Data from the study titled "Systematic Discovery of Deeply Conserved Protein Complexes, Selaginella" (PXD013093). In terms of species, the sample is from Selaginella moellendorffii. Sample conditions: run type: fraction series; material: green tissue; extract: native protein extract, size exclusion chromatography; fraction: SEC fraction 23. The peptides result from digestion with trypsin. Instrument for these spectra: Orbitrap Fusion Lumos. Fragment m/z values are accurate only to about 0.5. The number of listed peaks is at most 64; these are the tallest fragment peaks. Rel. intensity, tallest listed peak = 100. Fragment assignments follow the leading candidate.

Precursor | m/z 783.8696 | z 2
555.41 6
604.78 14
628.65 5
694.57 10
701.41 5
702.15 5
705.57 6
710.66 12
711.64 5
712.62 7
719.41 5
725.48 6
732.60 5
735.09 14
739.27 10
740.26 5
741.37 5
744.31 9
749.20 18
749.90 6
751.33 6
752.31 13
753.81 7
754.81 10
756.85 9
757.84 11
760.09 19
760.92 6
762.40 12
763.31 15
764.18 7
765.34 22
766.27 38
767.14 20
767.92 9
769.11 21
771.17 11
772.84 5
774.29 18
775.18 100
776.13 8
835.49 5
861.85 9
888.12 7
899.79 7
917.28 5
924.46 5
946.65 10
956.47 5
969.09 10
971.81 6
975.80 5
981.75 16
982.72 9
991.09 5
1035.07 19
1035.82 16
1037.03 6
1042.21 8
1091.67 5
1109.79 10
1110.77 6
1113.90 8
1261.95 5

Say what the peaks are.
694.57 -> y6, 924.46 -> y8, 981.75 -> y9, 1109.79 -> y10, 1091.67 -> y10-H2O, 775.18 -> precursor-H2O²⁺, 982.72 -> y9 iso1, 1110.77 -> y10 iso1

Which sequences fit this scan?
ENDVKGDDLYSSPK
Match confidence: very strong

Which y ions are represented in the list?
y6, y8, y9 and y10.